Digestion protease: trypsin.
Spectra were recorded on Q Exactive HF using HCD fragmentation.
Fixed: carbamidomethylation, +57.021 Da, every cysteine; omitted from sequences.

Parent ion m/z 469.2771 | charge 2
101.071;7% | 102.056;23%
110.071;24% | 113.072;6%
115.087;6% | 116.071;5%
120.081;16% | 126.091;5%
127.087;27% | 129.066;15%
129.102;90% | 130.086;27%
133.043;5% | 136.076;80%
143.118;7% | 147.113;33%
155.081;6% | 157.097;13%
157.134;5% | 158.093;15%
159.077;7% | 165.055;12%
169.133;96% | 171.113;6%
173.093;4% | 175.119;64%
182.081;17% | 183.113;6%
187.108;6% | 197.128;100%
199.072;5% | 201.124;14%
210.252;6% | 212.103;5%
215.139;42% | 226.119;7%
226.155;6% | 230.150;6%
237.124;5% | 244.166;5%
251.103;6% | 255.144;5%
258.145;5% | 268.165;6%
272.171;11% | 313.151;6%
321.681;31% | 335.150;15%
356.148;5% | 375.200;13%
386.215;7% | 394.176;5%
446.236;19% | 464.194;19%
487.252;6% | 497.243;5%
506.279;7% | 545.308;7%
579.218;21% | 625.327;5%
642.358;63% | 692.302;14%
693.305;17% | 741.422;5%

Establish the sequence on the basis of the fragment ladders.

For the precursor at m/z 469.2771 in charge state 2+, the neutral mass is 936.540 Da.

y series, read from the C-terminus, beginning at water plus a proton (19.018):
y1 147.113: +128.095 = K
y3 375.200: +228.087 = a gap (could be M + P, or N + N, in either order)
y4 446.236: +71.036 = A
y5 545.308: +99.072 = V
y6 642.358: +97.050 = P
y7 741.422: +99.064 = V
Spacing between the final y ion and MH+: 196.12 = a gap (could be P + V, in either order)

Sequence with mass gaps: <gap 196.12>VPVA<gap 228.087>K.

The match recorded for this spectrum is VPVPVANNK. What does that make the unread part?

VP weighs 196.121, for the gap of 196.12.
NN weighs 228.086, for the gap of 228.087.
Whole peptide: calculated 936.539 Da, measured 936.540.

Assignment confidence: 99%
Interpreted peaks: 129.10 = y1-18; 130.09 = y1-17; 147.11 = y1; 169.13 = a2; 197.13 = b2; 268.17 = int(PVA); 321.68 = y6^2; 375.20 = y3; 446.24 = y4; 545.31 = y5; 625.33 = y6-17; 642.36 = y6; 741.42 = y7